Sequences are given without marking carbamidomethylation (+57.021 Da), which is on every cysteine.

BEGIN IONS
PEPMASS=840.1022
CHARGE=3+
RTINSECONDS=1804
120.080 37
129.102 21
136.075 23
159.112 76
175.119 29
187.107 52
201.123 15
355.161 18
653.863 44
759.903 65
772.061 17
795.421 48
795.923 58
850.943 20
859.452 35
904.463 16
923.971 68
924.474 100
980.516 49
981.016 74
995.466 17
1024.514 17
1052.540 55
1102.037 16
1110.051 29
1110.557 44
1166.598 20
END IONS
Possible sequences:
- SVLDGSLEQAPDNVLLYATSNRR - 0.90
PTMs: none
Formula: C107H176N32O38
Calculated mass: 2517.2823 Da
Matched intensity: 74%
Backbone bonds with an ion: 9 of 22
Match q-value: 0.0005
Precursor neutral mass: 2517.285 Da
Peak assignments: 924.474 (y16 2+ isotope) | 159.112 (a2) | 923.971 (y16 2+) | 759.903 (y13 2+) | 795.923 (y14 2+ isotope) | 1052.540 (y19 2+) | 187.107 (b2) | 795.421 (y14 2+) | 653.863 (y11 2+) | 1110.557 (y20 2+ isotope) | 859.452 (y15 2+) | 175.119 (y1) | 1110.051 (y20 2+) | 136.075 (Imm-Y) | 1166.598 (y21 2+) | 850.943 (y15-NH3 2+) | 201.123 (internal SL)

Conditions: Recorded for this sample: material: biological traces on historical clothing; extract: SDS-PAGE single band, trypsin digest. The protease here was trypsin. The instrument in this experiment was Orbitrap Astral.